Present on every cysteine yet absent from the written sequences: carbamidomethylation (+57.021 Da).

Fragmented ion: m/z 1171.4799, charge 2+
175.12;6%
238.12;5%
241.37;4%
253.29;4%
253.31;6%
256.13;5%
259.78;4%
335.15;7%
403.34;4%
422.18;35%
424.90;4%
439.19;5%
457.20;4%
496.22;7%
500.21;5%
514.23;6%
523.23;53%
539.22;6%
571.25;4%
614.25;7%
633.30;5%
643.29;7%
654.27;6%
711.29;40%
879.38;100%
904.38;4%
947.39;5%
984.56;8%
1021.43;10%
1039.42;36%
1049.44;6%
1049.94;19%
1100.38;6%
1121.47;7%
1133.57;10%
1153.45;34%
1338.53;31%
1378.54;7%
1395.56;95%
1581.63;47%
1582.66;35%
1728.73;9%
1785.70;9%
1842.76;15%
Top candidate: (+43.01)-GGSGPTGGFWGGQNCPAGMTSCR (about even, 55%)
Precursor neutral mass: 2340.945 Da
Marked peaks:
y1 +R	175.12
y2 +C	335.15
y3 +S	422.18
y4 +T	523.23
y5 +M	654.27
y6 +G	711.29
y8 +PA	879.38
y9 +C	1039.42
y10 +N	1153.45
y12 +GQ	1338.53
y13 +G	1395.56
y14 +W	1581.63
y15 +F	1728.73
y16 +G	1785.70
y17 +G	1842.76
y20^2 +GPT	1049.44
y22^2 +GS	1121.47
b6	500.21
b8 +GG	614.25
b10 +FW	947.39
y13-17	1378.54
b7-18	539.22
GPT-18 internal	238.12
GPT internal	256.13

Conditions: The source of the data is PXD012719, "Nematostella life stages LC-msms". Sample origin: Nematostella vectensis. The digestion used trypsin. For these measurements the instrument was Q Exactive and fragmentation was done by HCD.